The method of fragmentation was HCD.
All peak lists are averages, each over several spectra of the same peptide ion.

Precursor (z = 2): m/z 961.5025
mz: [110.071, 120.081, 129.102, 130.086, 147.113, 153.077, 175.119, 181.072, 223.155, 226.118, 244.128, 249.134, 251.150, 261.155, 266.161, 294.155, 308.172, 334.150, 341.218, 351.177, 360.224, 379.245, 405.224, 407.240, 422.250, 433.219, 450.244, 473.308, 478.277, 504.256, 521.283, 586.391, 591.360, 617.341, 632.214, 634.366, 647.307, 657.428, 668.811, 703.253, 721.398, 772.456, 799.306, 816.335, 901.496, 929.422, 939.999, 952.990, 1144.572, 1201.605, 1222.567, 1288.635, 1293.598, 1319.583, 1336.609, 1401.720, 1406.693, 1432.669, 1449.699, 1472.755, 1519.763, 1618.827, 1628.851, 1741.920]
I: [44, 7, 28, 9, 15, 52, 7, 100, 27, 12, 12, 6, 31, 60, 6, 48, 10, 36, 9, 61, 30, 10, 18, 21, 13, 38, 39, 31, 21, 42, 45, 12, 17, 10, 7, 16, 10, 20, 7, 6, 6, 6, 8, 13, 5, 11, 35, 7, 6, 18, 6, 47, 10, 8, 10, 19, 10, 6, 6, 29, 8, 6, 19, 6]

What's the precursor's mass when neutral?
(m/z − 1.00728) × 2 = 1920.990 Da.

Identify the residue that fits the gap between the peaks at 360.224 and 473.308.
Observed difference: 113.084. Matching residue: leucine or isoleucine (L/I). Residue mass: 113.084.

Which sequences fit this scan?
{"(carb)-HIGVAISGNEEDALLVNK": "99%"}

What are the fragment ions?
181.072 b1
351.177 b3
261.155 y2
153.077 a1
294.155 b2
1288.635 y12
521.283 b5
110.071 immonium H
450.244 b4
473.308 y4
360.224 y3
1472.755 y14
129.102 y1-H2O
657.428 y6
1628.851 y16
1401.720 y13
1201.605 y11
634.366 b6
147.113 y1
422.250 a4
244.128 y2-NH3
586.391 y5
1336.609 b13
130.086 y1-NH3
341.218 internal IGVA
1319.583 b13-NH3
668.811 b13²⁺
952.990 parent-NH3²⁺
1741.920 y17
721.398 b7
266.161 a2
772.456 y7
1449.699 b14
1432.669 b14-NH3
901.496 y8